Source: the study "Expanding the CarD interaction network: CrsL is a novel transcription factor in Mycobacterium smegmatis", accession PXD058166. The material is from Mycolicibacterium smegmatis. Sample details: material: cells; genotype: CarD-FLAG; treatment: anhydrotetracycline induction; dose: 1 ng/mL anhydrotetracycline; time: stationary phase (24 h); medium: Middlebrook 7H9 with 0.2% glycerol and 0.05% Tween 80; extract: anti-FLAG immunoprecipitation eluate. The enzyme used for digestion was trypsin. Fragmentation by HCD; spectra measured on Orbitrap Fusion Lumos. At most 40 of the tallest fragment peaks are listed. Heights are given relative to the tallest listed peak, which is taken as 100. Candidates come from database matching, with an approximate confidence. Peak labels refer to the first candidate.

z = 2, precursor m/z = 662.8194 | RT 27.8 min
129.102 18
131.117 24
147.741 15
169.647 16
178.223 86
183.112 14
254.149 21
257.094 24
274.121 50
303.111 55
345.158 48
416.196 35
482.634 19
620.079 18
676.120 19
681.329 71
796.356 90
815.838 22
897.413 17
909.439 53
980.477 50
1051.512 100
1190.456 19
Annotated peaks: 681.329 [y7]; 796.356 [y8 +D]; 909.439 [y9 +I]; 980.477 [y10 +A]; 1051.512 [y11 +A]; 274.121 [b2 +IC[Carbamidomethyl]]; 345.158 [b3 +A]; 416.196 [b4 +A]; 303.111 [int(C[Carbamidomethyl]AA)]
Call: IC[Carbamidomethyl]AAIDYGSAGAR
Match confidence: highly likely, 90%
PTMs: carbamidomethylation on C2
Elemental formula: C55H89N17O19S
Monoisotopic mass: 1323.6241 Da
Mass error: +0.1 ppm
Matched intensity: 63%
Bond coverage: 5 of 12
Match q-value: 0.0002
From protein: Uncharacterized protein (MSMEG_2820, A0QW60)
Organism: Mycolicibacterium smegmatis